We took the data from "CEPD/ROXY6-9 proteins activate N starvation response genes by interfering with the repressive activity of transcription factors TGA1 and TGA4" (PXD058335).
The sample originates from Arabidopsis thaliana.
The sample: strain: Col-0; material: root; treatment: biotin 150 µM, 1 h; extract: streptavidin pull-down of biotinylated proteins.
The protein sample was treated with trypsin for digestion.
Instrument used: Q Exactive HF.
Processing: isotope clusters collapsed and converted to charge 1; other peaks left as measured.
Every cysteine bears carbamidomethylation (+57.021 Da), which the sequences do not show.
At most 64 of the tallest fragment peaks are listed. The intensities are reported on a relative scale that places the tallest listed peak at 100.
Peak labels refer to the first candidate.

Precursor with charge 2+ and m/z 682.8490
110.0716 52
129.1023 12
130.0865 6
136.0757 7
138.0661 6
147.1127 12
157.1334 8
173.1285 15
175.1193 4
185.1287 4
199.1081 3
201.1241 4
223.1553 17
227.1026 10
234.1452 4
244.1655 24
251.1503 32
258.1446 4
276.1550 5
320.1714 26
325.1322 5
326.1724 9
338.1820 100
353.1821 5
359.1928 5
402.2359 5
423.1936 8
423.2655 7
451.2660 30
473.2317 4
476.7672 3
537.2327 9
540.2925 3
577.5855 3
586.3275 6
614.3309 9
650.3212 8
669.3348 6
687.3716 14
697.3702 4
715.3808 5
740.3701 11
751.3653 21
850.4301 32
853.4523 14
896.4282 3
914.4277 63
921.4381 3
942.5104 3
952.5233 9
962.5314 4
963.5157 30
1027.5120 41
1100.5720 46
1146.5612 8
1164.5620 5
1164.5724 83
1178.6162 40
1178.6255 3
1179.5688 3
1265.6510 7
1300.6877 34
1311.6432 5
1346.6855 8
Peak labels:
* 110.0716 = imm. H
* 129.1023 = y1-H2O
* 130.0865 = y1-NH3
* 136.0757 = imm. Y
* 147.1127 = y1
* 173.1285 = a2
* 201.1241 = b2
* 223.1553 = int(LH-CO)
* 251.1503 = int(LH)
* 258.1446 = y2-H2O
* 276.1550 = y2
* 320.1714 = b3-H2O
* 338.1820 = b3
* 359.1928 = y3-CH4SO
* 423.1936 = y3
* 451.2660 = b4
* 473.2317 = y4-CH4SO
* 537.2327 = y4
* 614.3309 = b5
* 650.3212 = y5
* 687.3716 = y6-CH4SO
* 697.3702 = b6-H2O
* 715.3808 = b6
* 751.3653 = y6
* 850.4301 = y7-CH4SO
* 914.4277 = y7
* 942.5104 = b8
* 963.5157 = y8-CH4SO
* 1027.5120 = y8
* 1100.5720 = y9-CH4SO
* 1146.5612 = y9-H2O
* 1164.5724 = y9
Candidates:
  SLHLYTLNM(ox)EK (near certain, 99%)
Modified residues: oxidation on M9 | Calculated mass: 1363.6806 Da | Mass error: +2.1 ppm | Matched intensity: 73% | Backbone bonds with an ion: 9 of 10 | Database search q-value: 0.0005 | Measured neutral mass: 1363.683 Da